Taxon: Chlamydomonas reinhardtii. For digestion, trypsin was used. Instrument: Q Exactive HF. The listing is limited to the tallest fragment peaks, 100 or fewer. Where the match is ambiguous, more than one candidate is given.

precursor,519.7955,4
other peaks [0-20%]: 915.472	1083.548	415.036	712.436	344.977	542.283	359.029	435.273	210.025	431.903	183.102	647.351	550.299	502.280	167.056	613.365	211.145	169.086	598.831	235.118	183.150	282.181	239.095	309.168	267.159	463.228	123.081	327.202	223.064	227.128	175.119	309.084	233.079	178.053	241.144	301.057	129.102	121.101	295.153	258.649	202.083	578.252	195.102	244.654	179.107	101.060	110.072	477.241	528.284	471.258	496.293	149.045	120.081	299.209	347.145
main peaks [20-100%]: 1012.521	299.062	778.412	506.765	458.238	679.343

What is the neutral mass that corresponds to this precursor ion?
Neutral mass = 4 × (m/z − 1.00728) = 2075.153 Da.

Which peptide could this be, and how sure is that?
IKAVVSGGAPLAPHVEDFLR
Confidence in the match: 0.99

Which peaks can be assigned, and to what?
- 110.072: Imm-H
- 120.081: Imm-F
- 175.119: y1
- 183.150: PL-CO internal
- 202.083: SGG internal
- 211.145: PL internal
- 235.118: PH internal
- 282.181: APL internal
- 299.209: KAV internal
- 431.903: y11+++
- 435.273: y3
- 458.238: y7++
- 463.228: PHVE internal
- 506.765: y8++
- 542.283: y9++
- 550.299: y4
- 598.831: y10++
- 647.351: y11++
- 679.343: y5
- 712.436: b8
- 778.412: y6
- 915.472: y7
- 1012.521: y8
- 1083.548: y9

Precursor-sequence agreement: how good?
Taking 519.7955 as the calculated m/z, the error equals +0.1 ppm.